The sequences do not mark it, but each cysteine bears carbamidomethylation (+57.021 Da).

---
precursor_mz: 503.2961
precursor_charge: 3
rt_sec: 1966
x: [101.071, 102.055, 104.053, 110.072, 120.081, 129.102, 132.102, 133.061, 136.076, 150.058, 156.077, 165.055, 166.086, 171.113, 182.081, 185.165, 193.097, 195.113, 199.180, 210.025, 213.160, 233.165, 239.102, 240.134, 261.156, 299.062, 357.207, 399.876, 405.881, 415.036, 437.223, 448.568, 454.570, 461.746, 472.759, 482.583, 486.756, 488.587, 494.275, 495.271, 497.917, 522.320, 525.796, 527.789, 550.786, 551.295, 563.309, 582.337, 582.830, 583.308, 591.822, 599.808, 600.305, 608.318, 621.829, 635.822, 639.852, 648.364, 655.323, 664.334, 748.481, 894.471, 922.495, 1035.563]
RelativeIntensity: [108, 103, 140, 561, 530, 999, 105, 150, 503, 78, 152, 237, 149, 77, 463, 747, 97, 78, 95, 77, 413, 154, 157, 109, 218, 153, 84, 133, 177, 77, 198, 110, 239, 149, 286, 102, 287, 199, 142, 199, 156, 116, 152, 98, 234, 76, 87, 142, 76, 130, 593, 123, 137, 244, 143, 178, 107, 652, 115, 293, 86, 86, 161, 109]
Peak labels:
133.061	y1 +N
261.156	y2 +K
527.789	y10++
563.309	y11++ +A
591.822	y12++ +G
648.364	y13++ +I
213.160	b2 +VL
494.275	y4-NH3
583.308	y12-NH3++
639.852	y13-NH3++
185.165	a2
110.072	imm H
Top candidate: VLIGASGVGRSHIKN (prob. 0.90)
Modified residues: none
Molecular formula: C65H114N22O19
Share of listed intensity explained: 29%
Neutral mass: 1506.866 Da
Termini: one end was not made by the enzyme
Residues the ladder does not order: V1-L2, S6-I13

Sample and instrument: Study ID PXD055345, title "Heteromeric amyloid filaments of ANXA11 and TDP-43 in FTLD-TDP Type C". In terms of species, the sample is from Homo sapiens. Conditions of this sample: material: prefrontal cortex, sarkosyl-insoluble filament extract; clinical group: FTLD-TDP type C; extract: sarkosyl-insoluble, chymotrypsin digest; fraction: 3. Enzyme: chymotrypsin. Tandem mass spectra were obtained on Q Exactive Plus by means of HCD fragmentation.